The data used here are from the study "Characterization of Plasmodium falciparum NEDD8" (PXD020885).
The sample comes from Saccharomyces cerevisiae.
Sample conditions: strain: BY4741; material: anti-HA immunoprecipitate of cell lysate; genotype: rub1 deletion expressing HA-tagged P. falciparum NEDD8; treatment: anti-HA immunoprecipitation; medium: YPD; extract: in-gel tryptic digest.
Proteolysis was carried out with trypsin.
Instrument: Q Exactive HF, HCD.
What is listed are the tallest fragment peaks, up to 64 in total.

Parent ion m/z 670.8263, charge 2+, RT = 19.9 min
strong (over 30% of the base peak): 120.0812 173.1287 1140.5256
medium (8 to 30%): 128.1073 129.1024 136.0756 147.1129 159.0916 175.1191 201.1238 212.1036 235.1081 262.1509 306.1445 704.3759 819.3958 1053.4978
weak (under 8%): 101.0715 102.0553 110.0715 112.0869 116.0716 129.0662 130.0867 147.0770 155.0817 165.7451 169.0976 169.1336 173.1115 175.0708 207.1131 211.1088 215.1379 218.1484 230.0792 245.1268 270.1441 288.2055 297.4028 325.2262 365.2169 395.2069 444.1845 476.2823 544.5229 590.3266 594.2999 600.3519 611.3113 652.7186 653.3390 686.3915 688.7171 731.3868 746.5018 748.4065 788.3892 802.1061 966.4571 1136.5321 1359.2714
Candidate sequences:
  SISSFDNNTISR | confident
PTMs: none
Precursor mass error: +0.9 ppm
Intensity explained: 61%
Backbone bonds with an ion: 9 of 11
Taxon: Saccharomyces cerevisiae
Neutral mass: 1339.638 Da
Residues whose order the peaks leave open: S1-I2, T9-I10
Ions assigned: 173.1287 a2, 1140.5256 y10, 120.0812 imm(F), 201.1238 b2, 819.3958 y7, 704.3759 y6, 175.1191 y1, 1053.4978 y9, 235.1081 internal-SF, 262.1509 y2, 966.4571 y8, 270.1441 b3-H2O, 207.1131 internal-SF-CO, 590.3266 y5, 476.2823 y4, 147.0770 internal-SS-CO, 175.0708 internal-SS, 215.1379 internal-TI, 112.0869 imm(R-NH3), 230.0792 internal-DN, 245.1268 y2-NH3